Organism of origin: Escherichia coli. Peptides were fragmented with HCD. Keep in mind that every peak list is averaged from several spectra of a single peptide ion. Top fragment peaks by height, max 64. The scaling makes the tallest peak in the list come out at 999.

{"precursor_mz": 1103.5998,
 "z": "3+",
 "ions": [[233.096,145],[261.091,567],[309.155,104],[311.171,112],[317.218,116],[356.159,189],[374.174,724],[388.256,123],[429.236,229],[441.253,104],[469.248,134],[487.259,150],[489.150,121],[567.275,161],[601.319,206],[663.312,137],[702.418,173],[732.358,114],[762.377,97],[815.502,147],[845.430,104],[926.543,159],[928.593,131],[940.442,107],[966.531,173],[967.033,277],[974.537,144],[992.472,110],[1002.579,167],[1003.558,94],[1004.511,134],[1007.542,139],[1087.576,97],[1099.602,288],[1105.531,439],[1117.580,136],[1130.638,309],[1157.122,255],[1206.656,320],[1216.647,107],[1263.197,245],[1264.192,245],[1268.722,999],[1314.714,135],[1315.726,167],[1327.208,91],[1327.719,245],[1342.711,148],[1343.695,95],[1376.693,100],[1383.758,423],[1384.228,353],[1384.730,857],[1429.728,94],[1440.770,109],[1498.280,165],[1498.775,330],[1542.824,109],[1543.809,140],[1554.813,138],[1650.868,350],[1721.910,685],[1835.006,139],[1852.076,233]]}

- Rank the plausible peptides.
  - TVLDINQLVDAISLRDLSPDQPIQLTQFR [very high, 99%]

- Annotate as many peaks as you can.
  1002.579 is y8 | 1130.638 is y9 | 1342.711 is y11 | 1429.728 is y12 | 1542.824 is y13 | 1007.542 is y17++ | 1099.602 is y19++ | 1157.122 is y20++ | 1206.656 is y21++ | 1263.197 is y22++ | 1327.208 is y23++ | 1384.228 is y24++ | 1440.770 is y25++ | 1498.280 is y26++ | 1554.813 is y27++ | 429.236 is b4 | 1314.714 is b24-NH3++ | 1327.719 is y23++ isotope | 1343.695 is y11 isotope | 1384.730 is y24++ isotope | 1498.775 is y26++ isotope | 1543.809 is y13 isotope

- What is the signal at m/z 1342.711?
  The signal at m/z 1342.711 corresponds to y11, namely the last 11 residues (PDQPIQLTQFR), charge 1+.